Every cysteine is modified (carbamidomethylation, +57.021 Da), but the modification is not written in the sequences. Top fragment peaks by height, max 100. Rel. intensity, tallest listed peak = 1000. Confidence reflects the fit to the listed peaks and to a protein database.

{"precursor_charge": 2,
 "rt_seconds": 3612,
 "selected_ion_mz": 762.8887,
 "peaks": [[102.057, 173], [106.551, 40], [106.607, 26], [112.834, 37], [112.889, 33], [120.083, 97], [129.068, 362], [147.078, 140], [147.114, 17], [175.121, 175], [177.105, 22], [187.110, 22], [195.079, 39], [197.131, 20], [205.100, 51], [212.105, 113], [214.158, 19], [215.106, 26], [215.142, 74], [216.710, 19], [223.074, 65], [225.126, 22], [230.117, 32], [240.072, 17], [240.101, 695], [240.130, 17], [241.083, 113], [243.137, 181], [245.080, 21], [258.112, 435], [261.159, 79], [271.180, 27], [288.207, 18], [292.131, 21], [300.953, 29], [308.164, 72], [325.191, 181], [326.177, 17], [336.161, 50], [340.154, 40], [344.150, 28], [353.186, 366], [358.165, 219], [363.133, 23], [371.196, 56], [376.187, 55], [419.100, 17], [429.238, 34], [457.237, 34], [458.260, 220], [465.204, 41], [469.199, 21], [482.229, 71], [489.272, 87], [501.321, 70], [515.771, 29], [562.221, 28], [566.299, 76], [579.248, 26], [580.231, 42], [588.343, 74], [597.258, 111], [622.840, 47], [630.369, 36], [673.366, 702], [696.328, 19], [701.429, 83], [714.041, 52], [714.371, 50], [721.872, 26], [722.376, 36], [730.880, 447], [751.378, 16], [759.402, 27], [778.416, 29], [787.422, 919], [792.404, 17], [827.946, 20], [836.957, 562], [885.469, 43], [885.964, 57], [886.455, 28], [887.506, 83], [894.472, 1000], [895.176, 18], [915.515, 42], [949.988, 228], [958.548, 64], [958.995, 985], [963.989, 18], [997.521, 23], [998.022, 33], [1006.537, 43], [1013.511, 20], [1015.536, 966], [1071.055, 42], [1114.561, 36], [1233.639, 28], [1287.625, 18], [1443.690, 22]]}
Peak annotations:
147.11,y1
261.16,y3
376.19,y4
489.27,y5
588.34,y6
701.43,y7
887.51,y8
958.55,y9
1233.64,y11
205.10,b2
292.13,b3
187.11,y2-NH3
177.11,a2
120.08,Imm-F
Shortlist:
1. FGSGW(diox)AWLVLDGGK - 30%

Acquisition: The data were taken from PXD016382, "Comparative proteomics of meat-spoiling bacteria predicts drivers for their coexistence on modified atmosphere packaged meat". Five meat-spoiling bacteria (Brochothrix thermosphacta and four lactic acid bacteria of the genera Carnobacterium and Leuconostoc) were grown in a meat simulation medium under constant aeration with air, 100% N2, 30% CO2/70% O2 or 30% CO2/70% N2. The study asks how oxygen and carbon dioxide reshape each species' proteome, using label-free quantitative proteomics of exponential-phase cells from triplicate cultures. Recorded for this sample: material: bacterial cells; medium: meat simulation medium; time: exponential growth phase. Enzyme: trypsin. Acquired on Q Exactive HF-X with HCD.